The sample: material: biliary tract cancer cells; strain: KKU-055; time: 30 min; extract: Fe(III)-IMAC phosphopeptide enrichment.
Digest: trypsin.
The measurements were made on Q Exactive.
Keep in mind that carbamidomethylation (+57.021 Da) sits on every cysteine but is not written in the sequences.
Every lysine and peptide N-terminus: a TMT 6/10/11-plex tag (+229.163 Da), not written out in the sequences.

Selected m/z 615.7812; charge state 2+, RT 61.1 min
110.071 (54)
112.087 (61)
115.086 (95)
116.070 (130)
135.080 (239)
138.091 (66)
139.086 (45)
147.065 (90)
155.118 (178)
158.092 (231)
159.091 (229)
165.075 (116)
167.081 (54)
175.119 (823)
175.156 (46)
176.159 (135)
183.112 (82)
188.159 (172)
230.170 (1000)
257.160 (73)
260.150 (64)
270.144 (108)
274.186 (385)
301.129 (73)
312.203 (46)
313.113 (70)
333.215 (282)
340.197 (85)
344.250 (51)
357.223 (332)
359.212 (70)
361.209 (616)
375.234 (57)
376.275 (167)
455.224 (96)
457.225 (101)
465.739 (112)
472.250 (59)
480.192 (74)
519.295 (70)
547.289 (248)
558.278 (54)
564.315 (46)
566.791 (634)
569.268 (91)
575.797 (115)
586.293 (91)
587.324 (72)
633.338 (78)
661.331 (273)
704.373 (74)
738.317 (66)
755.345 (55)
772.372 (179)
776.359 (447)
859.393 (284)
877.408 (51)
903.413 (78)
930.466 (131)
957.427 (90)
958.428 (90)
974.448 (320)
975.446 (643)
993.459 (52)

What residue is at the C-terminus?
Arginine, R.

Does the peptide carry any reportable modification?
Yes, report phosphorylation on T5.

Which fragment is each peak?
{"175.12": "y1 +R", "274.19": "y2 +V", "361.21": "b1 +M", "547.29": "b2 +W", "661.33": "b3 +N", "776.36": "b4 +D", "158.09": "y1-NH3", "257.16": "y2-NH3", "357.22": "y3-H3PO4", "472.25": "y4-H3PO4", "586.29": "y5-H3PO4", "772.37": "y6-H3PO4", "859.39": "b5-H3PO4", "333.22": "a1", "519.30": "a2", "633.34": "a3", "566.79": "parent-H3PO4++", "301.13": "internal WN", "112.09": "imm R-NH3", "159.09": "imm W", "230.17": "cleaved tag"}

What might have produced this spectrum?
MWNDT[Phospho]VR
Probability correct: 0.99